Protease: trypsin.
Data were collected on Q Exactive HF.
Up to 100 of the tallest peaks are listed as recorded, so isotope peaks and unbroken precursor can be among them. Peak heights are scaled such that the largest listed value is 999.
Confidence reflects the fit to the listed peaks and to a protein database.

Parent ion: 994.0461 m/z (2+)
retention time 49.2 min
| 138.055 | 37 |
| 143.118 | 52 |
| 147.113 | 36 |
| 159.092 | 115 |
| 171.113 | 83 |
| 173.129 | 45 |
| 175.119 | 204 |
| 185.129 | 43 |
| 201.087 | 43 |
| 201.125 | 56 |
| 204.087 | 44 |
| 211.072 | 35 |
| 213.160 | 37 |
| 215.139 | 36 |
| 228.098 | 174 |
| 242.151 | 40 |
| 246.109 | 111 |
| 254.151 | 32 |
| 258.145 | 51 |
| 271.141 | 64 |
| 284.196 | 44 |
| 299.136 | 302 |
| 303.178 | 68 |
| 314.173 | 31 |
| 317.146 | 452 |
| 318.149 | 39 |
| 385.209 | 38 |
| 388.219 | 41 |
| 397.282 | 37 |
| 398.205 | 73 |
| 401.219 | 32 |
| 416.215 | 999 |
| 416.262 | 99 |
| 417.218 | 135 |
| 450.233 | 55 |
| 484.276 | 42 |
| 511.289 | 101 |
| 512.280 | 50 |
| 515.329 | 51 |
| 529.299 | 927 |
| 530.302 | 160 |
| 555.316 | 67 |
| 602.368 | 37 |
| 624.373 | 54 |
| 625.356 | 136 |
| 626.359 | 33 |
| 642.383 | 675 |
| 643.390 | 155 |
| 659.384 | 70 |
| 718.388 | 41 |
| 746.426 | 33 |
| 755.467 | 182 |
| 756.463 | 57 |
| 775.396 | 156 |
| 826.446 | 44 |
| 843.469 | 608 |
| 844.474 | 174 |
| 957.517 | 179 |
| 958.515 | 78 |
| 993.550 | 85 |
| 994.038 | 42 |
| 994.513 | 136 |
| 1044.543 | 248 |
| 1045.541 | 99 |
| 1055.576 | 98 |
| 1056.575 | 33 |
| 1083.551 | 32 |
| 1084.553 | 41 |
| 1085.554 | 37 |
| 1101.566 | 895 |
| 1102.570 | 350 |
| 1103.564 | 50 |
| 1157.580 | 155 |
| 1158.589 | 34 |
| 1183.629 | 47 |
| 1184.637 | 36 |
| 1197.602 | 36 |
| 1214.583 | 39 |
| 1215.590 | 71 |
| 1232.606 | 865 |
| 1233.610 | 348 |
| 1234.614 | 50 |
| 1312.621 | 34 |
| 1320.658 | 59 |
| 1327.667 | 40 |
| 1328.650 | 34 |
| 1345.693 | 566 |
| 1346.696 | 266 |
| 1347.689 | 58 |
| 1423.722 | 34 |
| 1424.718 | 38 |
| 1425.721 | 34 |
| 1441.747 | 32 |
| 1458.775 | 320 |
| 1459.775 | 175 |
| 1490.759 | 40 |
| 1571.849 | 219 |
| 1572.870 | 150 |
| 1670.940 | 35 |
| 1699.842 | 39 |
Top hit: [+57.0215]-STAVLLIMGSNPSGSVLQR 65%
Observed mass: 1986.078 Da
Peak annotations: 175.119 is y1, 303.178 is y2, 416.262 is y3, 515.329 is y4, 602.368 is y5, 659.384 is y6, 843.469 is y8, 957.517 is y9, 1044.543 is y10, 1101.566 is y11, 1232.606 is y12, 1345.693 is y13, 1458.775 is y14, 1571.849 is y15, 1670.940 is y16, 246.109 is b2, 317.146 is b3, 416.215 is b4, 529.299 is b5, 642.383 is b6, 755.467 is b7, 826.446 is y8-NH3, 1083.551 is y11-H2O, 1215.590 is y12-NH3, 1441.747 is y14-NH3, 228.098 is b2-H2O, 299.136 is b3-H2O, 398.205 is b4-H2O, 511.289 is b5-H2O, 624.373 is b6-H2O, 388.219 is a4, 994.038 is precursor++, 143.118 is int AV-CO, 171.113 is int AV, 213.160 is int VL, 242.151 is int LQ, 284.196 is int AVL, 397.282 is int AVLL, 318.149 is b3 isotope, 417.218 is b4 isotope, 530.302 is b5 isotope, 643.390 is b6 isotope, 756.463 is b7 isotope, 844.474 is y8 isotope, 958.515 is y9 isotope, 1045.541 is y10 isotope, 1084.553 is y11-H2O isotope, 1085.554 is y11-H2O 2nd isotope, 1102.570 is y11 isotope, 1103.564 is y11 2nd isotope, 1233.610 is y12 isotope, 1234.614 is y12 2nd isotope, 1346.696 is y13 isotope, 1347.689 is y13 2nd isotope, 1459.775 is y14 isotope